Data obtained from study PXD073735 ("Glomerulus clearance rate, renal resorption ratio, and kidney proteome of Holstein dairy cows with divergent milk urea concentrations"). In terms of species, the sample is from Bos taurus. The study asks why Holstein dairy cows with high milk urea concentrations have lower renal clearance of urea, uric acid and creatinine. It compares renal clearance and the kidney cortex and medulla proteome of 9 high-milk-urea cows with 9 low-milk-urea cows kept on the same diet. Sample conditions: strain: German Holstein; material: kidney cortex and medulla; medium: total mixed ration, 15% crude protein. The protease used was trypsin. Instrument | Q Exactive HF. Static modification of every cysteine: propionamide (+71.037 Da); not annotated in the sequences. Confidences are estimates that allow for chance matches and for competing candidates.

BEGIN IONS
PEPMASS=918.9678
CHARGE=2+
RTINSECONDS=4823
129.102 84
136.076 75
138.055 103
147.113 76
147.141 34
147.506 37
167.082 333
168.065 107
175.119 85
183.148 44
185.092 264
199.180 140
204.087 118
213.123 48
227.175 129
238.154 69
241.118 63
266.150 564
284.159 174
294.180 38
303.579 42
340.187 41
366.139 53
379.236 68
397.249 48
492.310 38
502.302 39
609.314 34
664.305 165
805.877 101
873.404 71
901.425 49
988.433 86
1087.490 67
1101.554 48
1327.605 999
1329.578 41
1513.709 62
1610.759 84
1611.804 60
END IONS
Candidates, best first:
* ILPSVPE(+14.02)VDESTDFFK - 0.90
PTMs: methylation on E7 | Chemical formula: C85H129N17O28 | Theoretical neutral mass: 1835.9193 Da | Mass error: +1.0 ppm | Intensity explained: 76% | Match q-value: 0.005 | From protein: 10-formyltetrahydrofolate dehydrogenase (ALDH1L1, E1BMG9) | Location: 334-349 | Species: Bos taurus
Explained peaks:
- 147.113: y1 +K
- 294.180: y2 +F
- 873.404: y7
- 988.433: y8 +D
- 1087.490: y9 +V
- 1327.605: y11 +PE(+14.02)
- 664.305: y11++
- 1513.709: y13 +SV
- 1610.759: y14 +P
- 805.877: y14++
- 227.175: b2 +IL
- 129.102: y1-H2O
- 492.310: b5-H2O
- 199.180: a2
- 167.082: int PS-H2O
- 185.092: int PS
- 213.123: int PE(+14.02)-CO
- 241.118: int PE(+14.02)
- 266.150: int PSV-H2O
- 284.159: int PSV
- 340.187: int VPE(+14.02)